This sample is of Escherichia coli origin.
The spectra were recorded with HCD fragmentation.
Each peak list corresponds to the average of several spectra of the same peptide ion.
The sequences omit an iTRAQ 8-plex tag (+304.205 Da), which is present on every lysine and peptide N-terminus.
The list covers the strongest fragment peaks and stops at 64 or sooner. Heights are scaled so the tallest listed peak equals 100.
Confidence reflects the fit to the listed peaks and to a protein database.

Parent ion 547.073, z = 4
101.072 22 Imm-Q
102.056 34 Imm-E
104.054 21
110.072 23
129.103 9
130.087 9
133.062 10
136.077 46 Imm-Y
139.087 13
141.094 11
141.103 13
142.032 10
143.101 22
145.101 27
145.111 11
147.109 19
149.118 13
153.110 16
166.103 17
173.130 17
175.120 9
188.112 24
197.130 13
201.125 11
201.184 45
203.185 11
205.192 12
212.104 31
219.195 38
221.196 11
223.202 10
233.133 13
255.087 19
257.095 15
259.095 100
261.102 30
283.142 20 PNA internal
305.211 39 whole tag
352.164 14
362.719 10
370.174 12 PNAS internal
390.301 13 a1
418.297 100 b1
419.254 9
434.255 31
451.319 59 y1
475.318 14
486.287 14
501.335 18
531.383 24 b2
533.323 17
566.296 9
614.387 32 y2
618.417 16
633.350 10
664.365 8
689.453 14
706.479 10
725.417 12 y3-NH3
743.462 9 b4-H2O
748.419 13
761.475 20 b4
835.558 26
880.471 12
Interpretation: ILTEPNASITVQYK
P(correct): 0.90
Modifications: only the fixed ones
Explained intensity: 33%
Backbone bonds with an ion: 5 of 13